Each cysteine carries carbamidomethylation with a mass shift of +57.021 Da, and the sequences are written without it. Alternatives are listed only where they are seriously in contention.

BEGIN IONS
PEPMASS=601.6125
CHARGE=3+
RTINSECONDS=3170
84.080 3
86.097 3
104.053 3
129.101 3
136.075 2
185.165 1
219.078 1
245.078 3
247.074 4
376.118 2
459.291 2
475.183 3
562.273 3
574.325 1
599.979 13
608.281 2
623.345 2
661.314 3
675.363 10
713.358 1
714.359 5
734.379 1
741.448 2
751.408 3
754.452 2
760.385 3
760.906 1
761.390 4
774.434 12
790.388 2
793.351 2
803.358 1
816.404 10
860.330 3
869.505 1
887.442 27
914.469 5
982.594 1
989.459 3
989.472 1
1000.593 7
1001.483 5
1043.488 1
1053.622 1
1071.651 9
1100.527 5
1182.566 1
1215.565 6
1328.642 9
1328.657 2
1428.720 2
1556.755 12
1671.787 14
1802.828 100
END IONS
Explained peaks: 84.080 is imm(K-NH3), 86.097 is imm(L/I), 104.053 is imm(M), 129.101 is y1-H2O, 136.075 is imm(Y), 219.078 is a2, 247.074 is b2, 376.118 is b3, 475.183 is b4, 608.281 is y10^2, 623.345 is y5, 714.359 is y12^2, 734.379 is y6-NH3, 751.408 is y6, 793.351 is b13^2, 914.469 is y7, 1100.527 is y9, 1215.565 is y10, 1328.642 is y11, 1556.755 is y13, 1671.787 is y14, 1802.828 is parent
Call: MDEVIDGEYQNYKAK
Assignment confidence: 0.99
Calculated monoisotopic mass: 1801.8193 Da
Matched intensity: 57%
Cleavages seen: 10 of 14
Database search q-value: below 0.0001
Precursor neutral mass: 1801.816 Da

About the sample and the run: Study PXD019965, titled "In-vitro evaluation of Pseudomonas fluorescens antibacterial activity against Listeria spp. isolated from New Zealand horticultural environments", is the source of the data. Sample organism: Pseudomonas fluorescens. Proteins were proteolysed with trypsin. The instrument was TripleTOF 6600.